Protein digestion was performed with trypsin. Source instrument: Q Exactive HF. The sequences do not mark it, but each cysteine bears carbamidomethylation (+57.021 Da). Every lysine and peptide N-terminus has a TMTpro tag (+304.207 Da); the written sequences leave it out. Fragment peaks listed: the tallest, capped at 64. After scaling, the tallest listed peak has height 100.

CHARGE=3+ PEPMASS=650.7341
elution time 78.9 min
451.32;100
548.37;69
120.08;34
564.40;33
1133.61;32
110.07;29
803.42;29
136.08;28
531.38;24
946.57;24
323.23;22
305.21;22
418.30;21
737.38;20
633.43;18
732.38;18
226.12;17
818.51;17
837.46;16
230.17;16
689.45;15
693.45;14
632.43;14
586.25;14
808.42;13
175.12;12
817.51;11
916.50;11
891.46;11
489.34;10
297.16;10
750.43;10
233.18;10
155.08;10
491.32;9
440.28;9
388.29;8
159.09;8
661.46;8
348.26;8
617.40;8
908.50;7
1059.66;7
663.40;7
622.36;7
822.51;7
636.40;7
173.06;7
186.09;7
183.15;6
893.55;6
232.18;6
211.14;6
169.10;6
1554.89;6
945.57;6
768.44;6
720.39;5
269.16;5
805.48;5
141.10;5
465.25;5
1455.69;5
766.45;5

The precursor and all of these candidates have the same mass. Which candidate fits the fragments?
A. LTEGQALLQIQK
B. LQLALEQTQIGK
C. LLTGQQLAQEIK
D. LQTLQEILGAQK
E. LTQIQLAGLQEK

Which one? C, LLTGQQLAQEIK. Match counts for b and y ions: 2 for A, 2 for B, 9 for C, 2 for D and 2 for E.

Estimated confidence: secure
Ion assignments: 305.21: cleaved tag, 418.30: b1, 451.32: y1, 531.38: b2, 564.40: y2, 632.43: b3, 661.46: a4, 689.45: b4, 693.45: y3, 817.51: b5, 945.57: b6